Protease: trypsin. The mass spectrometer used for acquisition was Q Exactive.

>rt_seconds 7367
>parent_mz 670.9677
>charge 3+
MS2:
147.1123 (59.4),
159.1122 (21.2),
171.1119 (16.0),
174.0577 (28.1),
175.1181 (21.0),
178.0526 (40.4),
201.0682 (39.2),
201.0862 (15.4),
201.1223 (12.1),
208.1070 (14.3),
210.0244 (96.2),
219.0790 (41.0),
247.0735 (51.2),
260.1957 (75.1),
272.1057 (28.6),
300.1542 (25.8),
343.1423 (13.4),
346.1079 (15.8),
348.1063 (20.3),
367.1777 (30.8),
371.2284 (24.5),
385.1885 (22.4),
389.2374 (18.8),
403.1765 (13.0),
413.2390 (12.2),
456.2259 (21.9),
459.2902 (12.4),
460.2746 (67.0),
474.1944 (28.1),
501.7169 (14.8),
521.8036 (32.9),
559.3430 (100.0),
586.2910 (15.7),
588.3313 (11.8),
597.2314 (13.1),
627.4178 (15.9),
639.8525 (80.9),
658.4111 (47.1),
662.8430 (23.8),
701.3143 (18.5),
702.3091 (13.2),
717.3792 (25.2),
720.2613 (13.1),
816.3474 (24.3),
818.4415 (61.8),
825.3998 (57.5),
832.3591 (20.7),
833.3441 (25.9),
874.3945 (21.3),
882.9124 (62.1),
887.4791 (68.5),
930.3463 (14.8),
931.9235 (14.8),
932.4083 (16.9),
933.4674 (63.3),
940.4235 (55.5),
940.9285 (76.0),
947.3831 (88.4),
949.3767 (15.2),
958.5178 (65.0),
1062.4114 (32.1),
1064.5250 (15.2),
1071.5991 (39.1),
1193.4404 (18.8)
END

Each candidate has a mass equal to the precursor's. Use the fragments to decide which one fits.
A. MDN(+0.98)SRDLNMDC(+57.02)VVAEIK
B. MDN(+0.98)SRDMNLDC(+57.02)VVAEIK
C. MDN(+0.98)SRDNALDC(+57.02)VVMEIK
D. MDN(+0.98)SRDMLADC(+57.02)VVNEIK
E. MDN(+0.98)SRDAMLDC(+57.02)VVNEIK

A, that is, MDN(+0.98)SRDLNMDC(+57.02)VVAEIK. A count of matched b and y ions gives 17 for A, 15 for B, 8 for C, 8 for D and 8 for E.

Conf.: very strong
Assigned peaks: y1 +K at 147.1123, y2 +I at 260.1957, y3 +E at 389.2374, y4 +A at 460.2746, y5 +V at 559.3430, y6 +V at 658.4111, y7 +C(+57.02) at 818.4415, y8 +D at 933.4674, y14^2 at 825.3998, y15^2 +N(+0.98) at 882.9124, y16^2 +D at 940.4235, b2 +MD at 247.0735, b6 at 720.2613, b7 +L at 833.3441, b8 +N at 947.3831, b8^2 at 474.1944, b10^2 +MD at 597.2314, y3-H2O at 371.2284, y15-NH3^2 at 874.3945, a2 at 219.0790, internal VA at 171.1119, internal AE at 201.0862, internal VAE at 300.1542, internal VAEI at 413.2390, y16^2 M+1 at 940.9285